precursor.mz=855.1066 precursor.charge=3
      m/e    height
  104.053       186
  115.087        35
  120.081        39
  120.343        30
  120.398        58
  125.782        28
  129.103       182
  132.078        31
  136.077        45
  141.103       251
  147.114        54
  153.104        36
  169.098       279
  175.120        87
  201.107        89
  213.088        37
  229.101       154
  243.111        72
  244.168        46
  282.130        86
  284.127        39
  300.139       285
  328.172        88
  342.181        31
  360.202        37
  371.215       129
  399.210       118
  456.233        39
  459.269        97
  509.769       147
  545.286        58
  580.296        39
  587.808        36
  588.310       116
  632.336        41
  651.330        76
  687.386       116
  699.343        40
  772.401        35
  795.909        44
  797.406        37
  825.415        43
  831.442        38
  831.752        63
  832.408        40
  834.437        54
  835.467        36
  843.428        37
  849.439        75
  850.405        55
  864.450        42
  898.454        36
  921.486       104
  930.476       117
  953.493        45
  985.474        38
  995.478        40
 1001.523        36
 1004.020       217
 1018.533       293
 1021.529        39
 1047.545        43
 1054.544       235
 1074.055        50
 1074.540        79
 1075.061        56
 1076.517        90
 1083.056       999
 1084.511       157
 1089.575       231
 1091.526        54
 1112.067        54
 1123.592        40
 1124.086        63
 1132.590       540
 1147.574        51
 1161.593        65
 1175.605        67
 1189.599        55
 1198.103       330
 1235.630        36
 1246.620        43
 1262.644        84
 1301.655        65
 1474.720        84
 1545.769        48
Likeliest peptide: APMVGTFYRAPAPDAPSFVEVGQR
Confidence in the match: high, 99%
Close rivals: none in contention
Modifications: none
Precursor mass error: +11.3 ppm
Backbone bonds with an ion: 17 of 23
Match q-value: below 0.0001
Protein's organism: Acididesulfobacillus acetoxydans
Observed mass: 2562.298 Da
Explained peaks:
| m/z | ion |
|---|---|
| 104.053 | imm M |
| 120.081 | imm F |
| 136.077 | imm Y |
| 141.103 | a2 |
| 169.098 | b2 |
| 175.120 | y1 |
| 201.107 | PM-28 internal |
| 213.088 | PD internal |
| 229.101 | PM internal |
| 282.130 | b3-18 |
| 284.127 | APD internal |
| 300.139 | b3 |
| 328.172 | PMV internal |
| 360.202 | y3 |
| 371.215 | a4 |
| 399.210 | b4 |
| 456.233 | b5 |
| 459.269 | y4 |
| 509.769 | y9^2+ |
| 545.286 | y10^2+ |
| 588.310 | y5 |
| 651.330 | y12^2+ |
| 687.386 | y6 |
| 834.437 | y7 |
| 849.439 | prec-17^3+ |
| 921.486 | y8 |
| 930.476 | y17^2+ |
| 995.478 | y18-17^2+ |
| 1001.523 | y9-17 |
| 1004.020 | y18^2+ |
| 1018.533 | y9 |
| 1054.544 | y19^2+ |
| 1074.055 | y20-18^2+ |
| 1074.540 | y20-17^2+ |
| 1076.517 | b10-18 |
| 1083.056 | y20^2+ |
| 1089.575 | y10 |
| 1123.592 | y21-18^2+ |
| 1124.086 | y21-17^2+ |
| 1132.590 | y21^2+ |
| 1189.599 | y22-17^2+ |
| 1198.103 | y22^2+ |
| 1246.620 | y23^2+ |
| 1262.644 | b12 |
| 1301.655 | y12 |
| 1474.720 | b14 |
| 1545.769 | b15 |

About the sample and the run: Species: Acididesulfobacillus acetoxydans. Sample details: strain: DSM 29876; material: cells; medium: anoxic basal medium with glycerol and yeast extract; time: mid-exponential phase; treatment: nitrate as electron acceptor (20 mM nitrate). Proteins were proteolysed with trypsin. Which instrument and fragmentation? Orbitrap Exploris 480 and HCD.